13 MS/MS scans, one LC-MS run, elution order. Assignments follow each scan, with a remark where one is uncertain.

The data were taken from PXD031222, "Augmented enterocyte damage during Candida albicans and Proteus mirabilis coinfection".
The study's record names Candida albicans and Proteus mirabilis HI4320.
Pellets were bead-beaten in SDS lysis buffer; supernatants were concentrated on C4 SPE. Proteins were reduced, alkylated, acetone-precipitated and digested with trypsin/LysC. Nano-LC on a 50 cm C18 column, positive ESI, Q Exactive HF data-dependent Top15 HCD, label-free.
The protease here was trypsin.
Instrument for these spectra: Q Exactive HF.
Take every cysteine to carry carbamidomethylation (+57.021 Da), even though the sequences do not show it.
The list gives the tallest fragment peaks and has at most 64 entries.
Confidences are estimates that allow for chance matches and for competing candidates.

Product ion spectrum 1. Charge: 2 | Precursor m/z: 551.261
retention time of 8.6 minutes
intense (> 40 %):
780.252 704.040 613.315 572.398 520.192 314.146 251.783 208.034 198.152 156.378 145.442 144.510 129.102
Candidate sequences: {"KPNKNQEED": "60%"}
Neutral mass: 1100.507 Da
Fragment matches:
520.192	y4

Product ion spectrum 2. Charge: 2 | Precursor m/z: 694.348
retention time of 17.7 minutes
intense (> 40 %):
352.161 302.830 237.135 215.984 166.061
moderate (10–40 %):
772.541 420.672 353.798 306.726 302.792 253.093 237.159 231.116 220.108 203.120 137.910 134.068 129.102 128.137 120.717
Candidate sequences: {"VHDVKETVDAM[Oxidation]K": "50%"}
Neutral mass: 1386.681 Da
Fragment matches:
237.135	b2
352.161	b3
129.102	y1-H2O

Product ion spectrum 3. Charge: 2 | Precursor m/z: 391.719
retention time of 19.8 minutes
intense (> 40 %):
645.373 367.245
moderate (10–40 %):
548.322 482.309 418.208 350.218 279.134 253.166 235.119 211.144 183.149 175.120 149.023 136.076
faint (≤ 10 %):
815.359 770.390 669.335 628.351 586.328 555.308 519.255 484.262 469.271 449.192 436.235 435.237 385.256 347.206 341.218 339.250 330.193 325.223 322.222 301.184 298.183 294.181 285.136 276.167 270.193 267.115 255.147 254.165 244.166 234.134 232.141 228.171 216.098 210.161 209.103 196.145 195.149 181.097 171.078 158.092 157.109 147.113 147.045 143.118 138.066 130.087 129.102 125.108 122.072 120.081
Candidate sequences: not identified
Neutral mass: 781.423 Da

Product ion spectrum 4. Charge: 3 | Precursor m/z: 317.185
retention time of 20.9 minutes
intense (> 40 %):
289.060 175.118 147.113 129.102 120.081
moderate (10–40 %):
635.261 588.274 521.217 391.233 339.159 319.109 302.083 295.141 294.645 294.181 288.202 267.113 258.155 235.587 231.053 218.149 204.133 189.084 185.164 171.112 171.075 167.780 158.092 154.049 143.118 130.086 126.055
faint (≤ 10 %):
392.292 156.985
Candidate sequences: unassigned
Neutral mass: 948.533 Da

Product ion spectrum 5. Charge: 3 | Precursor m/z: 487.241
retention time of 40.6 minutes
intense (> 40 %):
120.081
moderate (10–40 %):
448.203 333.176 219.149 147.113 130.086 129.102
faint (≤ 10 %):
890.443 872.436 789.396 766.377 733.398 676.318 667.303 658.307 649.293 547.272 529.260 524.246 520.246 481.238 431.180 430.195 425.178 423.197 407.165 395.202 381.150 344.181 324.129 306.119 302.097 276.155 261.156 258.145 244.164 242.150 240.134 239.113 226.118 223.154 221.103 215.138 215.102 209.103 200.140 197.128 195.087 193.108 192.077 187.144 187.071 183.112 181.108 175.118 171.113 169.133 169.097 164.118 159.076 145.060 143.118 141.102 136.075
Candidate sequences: not identified
Neutral mass: 1458.701 Da

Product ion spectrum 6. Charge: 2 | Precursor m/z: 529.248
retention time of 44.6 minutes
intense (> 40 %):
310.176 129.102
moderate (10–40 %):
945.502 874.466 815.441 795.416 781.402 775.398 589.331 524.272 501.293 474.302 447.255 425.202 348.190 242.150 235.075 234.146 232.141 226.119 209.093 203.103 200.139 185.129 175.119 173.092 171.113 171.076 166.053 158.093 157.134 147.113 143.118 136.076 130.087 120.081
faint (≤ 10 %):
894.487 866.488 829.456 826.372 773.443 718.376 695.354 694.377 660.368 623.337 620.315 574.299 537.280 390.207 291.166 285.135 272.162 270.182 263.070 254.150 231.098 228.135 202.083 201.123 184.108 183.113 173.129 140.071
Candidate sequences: none found
Neutral mass: 1056.481 Da
Seems to contain ions of: IAVGEDVTVR/2 at m/z 529.80, with y1 175.119, b2 185.129, y4 474.302, y5 589.331, y6 718.376, y7 775.398, y8 874.466, y9 945.502

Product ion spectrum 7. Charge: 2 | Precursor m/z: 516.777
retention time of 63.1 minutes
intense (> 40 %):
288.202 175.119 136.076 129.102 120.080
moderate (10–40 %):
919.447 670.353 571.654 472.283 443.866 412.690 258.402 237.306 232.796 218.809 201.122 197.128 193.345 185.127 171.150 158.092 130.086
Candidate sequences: no peptide assigned
Neutral mass: 1031.539 Da

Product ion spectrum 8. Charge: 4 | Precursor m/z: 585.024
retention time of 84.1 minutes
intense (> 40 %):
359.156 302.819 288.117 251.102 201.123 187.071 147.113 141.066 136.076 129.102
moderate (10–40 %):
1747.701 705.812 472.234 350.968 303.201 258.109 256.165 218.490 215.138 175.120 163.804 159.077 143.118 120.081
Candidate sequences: no reliable match
Neutral mass: 2336.067 Da

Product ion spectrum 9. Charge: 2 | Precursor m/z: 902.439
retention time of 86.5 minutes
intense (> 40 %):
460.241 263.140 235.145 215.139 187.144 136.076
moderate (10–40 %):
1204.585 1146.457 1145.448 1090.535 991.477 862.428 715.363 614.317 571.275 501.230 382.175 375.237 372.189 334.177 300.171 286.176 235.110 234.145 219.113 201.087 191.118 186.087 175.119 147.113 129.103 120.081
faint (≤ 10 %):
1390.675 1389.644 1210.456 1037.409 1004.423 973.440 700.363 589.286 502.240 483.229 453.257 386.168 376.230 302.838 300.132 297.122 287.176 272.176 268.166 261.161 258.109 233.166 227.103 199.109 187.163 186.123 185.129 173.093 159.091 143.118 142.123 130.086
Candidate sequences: unidentified
Neutral mass: 1802.863 Da

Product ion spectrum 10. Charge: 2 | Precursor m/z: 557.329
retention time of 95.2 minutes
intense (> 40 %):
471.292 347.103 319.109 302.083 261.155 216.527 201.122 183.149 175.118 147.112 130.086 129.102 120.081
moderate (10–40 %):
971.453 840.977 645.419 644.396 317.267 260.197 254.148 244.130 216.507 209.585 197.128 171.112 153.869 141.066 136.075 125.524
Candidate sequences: no reliable match
Neutral mass: 1112.643 Da

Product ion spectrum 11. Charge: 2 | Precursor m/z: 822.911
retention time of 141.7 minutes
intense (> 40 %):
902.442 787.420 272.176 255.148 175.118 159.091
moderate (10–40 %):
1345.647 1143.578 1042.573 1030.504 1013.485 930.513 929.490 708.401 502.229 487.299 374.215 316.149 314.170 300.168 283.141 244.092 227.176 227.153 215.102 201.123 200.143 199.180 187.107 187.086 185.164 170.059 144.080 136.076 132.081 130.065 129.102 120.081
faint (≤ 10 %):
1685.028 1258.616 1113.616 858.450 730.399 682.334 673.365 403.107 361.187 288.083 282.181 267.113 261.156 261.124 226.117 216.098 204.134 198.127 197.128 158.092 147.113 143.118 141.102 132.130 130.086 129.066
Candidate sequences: no confident match
Neutral mass: 1643.807 Da

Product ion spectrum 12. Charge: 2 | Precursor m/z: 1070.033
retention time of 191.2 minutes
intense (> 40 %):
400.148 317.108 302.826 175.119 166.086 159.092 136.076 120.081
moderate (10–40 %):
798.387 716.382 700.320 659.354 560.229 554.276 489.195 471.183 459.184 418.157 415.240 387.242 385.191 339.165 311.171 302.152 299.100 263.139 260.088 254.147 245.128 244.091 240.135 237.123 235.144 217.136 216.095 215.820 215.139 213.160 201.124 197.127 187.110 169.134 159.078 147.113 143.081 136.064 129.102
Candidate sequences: unknown
Neutral mass: 2138.051 Da

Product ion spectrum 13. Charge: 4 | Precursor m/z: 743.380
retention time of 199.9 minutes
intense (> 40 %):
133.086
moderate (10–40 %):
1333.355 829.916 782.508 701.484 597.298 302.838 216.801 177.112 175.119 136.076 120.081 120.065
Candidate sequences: {"WDLIYQLFWLLTQGHTNDFYQLR": "45%"}
Neutral mass: 2969.491 Da
Fragment matches:
175.119	y1
597.298	y9^2
120.081	imm(F)
136.076	imm(Y)